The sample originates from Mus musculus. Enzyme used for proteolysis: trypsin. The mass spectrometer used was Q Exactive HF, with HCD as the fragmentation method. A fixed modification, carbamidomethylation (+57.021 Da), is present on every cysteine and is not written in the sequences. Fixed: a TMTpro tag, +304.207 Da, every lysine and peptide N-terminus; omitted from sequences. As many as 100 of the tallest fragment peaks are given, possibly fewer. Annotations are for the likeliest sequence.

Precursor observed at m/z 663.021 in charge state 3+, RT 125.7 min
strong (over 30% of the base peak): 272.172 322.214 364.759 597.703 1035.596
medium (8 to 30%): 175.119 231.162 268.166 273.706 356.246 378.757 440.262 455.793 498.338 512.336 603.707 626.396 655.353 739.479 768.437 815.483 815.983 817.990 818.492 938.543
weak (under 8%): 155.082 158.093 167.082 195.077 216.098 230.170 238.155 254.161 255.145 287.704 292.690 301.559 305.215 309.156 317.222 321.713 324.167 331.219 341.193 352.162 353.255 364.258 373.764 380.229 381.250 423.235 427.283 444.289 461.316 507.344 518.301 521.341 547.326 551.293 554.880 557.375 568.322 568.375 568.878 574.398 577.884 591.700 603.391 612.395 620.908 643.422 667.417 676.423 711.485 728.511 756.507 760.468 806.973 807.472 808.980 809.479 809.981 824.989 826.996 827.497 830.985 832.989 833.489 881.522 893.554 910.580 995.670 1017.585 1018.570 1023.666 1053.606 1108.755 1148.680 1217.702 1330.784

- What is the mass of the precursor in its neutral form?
  Multiplying (m/z − 1.00728) by 3 gives a neutral mass of 1986.041 Da.

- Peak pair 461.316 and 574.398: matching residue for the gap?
  The step is 113.082; leucine or isoleucine (L/I) has residue mass 113.084 and matches it.

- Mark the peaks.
  internal PG at 155.08, y1-NH3+ at 158.09, y1+ at 175.12, internal SQ at 216.10, b1++ at 231.16, y2-H2O+ at 254.16, y2-NH3+ at 255.15, internal LPG at 268.17, y2+ at 272.17, b2++ at 287.70, intact tag at 305.22, b3-H3PO4++ at 322.21, y3-H3PO4+ at 341.19, b4-H3PO4++ at 378.76, internal LPGL at 381.25, b5-H3PO4++ at 427.28, y4-H3PO4+ at 440.26, b6-H3PO4++ at 455.79, b1+ at 461.32, b7-H3PO4++ at 512.34, y10-H3PO4++ at 518.30, b2-NH3+ at 557.38, y5-H3PO4+ at 568.32, b8-H3PO4++ at 568.88, b2+ at 574.40, b9-H3PO4++ at 612.40, b3-H3PO4+ at 643.42, y6-H3PO4+ at 655.35, b10-H3PO4++ at 676.42, b4-H3PO4+ at 756.51, y7-H3PO4+ at 768.44, y8-H3PO4+ at 881.52, b6-H3PO4+ at 910.58, y9-H3PO4+ at 938.54, b7-H3PO4+ at 1023.67, y10-H3PO4+ at 1035.60, y11-H3PO4+ at 1148.68, b8-NH3+ at 1217.70

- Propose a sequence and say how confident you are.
  RLS(+79.97)LPGLLSQVS(+79.97)PR
Estimated probability: 0.99

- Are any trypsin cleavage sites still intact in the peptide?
  1, on the C-terminal side of R1.

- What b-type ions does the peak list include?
  b1 and b2.